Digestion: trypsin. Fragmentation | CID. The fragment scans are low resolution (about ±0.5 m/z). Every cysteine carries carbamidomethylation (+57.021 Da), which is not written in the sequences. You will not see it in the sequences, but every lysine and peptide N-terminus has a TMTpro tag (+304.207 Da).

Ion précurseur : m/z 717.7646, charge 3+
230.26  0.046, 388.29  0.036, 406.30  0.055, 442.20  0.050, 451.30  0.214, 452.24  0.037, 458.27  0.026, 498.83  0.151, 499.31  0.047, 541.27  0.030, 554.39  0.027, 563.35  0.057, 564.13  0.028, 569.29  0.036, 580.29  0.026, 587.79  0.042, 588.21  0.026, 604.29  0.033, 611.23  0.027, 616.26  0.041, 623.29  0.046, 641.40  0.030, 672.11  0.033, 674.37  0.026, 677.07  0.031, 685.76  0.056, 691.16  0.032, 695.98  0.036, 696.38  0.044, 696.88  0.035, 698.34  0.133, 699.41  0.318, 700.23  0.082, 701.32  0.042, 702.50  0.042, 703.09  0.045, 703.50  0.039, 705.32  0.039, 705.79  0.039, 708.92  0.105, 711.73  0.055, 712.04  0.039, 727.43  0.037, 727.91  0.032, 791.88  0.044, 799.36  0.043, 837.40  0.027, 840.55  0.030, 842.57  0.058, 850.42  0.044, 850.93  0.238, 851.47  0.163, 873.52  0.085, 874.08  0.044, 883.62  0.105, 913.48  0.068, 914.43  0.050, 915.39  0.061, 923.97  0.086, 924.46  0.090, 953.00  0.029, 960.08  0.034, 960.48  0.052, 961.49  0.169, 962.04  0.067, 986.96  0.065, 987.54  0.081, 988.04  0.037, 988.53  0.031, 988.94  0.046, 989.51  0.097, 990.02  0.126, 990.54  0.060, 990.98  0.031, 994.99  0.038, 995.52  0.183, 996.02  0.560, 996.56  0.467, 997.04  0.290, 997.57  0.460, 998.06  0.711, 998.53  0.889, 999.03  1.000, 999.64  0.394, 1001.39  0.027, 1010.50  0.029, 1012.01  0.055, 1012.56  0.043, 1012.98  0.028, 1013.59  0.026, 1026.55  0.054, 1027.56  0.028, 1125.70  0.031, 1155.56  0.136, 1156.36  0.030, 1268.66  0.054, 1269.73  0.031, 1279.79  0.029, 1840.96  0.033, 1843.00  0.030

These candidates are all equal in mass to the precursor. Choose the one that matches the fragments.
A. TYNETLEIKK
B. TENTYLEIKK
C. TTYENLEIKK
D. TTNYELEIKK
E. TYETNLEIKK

It is E, TYETNLEIKK.

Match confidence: 99%
Marked peaks:
  406.30 b1
  451.30 y1
  452.24 y1 isotope
  498.83 y3 2+
  541.27 a2
  563.35 y4 2+
  569.29 b2
  677.07 y6 2+
  698.34 b3
  727.43 y7 2+
  791.88 y8 2+
  799.36 b4
  850.93 b9 2+
  873.52 y9 2+
  883.62 y2
  913.48 b5
  914.43 b5 isotope
  996.56 y3
  1026.55 b6
  1027.56 b6 isotope
  1125.70 y4
  1155.56 b7
  1156.36 b7 isotope
  1268.66 b8
  1269.73 b8 isotope